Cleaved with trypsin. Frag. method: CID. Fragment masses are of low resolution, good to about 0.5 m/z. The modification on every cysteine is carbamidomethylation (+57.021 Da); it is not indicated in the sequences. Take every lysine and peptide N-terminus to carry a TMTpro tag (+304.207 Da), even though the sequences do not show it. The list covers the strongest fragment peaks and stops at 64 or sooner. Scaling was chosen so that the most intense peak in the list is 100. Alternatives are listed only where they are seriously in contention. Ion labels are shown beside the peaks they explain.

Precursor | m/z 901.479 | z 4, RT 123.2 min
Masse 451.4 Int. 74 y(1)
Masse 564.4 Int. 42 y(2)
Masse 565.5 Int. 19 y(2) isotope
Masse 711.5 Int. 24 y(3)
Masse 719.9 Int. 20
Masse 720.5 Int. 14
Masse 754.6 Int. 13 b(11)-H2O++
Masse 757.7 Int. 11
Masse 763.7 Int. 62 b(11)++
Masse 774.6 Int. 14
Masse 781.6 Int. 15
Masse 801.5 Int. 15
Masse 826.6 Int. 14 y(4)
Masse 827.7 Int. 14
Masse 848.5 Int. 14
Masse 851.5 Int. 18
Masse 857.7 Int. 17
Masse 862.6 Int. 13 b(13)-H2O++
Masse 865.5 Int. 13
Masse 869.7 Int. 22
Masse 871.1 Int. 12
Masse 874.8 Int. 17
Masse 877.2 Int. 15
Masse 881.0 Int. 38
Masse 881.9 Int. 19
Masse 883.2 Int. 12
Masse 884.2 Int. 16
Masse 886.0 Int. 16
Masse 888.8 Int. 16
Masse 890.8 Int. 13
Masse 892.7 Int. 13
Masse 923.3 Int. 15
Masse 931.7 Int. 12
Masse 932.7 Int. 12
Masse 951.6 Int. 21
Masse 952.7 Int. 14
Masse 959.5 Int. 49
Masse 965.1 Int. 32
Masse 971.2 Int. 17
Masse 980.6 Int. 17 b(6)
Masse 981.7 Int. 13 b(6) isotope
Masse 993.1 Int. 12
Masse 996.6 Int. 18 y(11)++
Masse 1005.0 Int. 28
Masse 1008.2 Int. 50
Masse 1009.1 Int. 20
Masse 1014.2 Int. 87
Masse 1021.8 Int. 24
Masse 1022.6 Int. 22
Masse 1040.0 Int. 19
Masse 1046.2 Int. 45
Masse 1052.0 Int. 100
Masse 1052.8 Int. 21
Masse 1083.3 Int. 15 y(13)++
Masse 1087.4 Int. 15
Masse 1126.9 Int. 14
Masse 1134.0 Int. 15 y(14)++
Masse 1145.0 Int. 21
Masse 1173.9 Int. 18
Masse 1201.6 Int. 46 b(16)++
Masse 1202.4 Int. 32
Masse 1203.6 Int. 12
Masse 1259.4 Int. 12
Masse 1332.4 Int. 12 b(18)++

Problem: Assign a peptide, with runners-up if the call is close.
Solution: EVNFSVDQNTSSENKIDFNDFIK [99%]

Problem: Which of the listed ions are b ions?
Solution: b6, b11, b16 and b18.

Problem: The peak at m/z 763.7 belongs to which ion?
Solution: m/z 763.7 is b(11)++: the first 11 residues (EVNFSVDQNTS), charge 2+.

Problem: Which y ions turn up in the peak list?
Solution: y1, y2, y3, y4, y11, y13 and y14.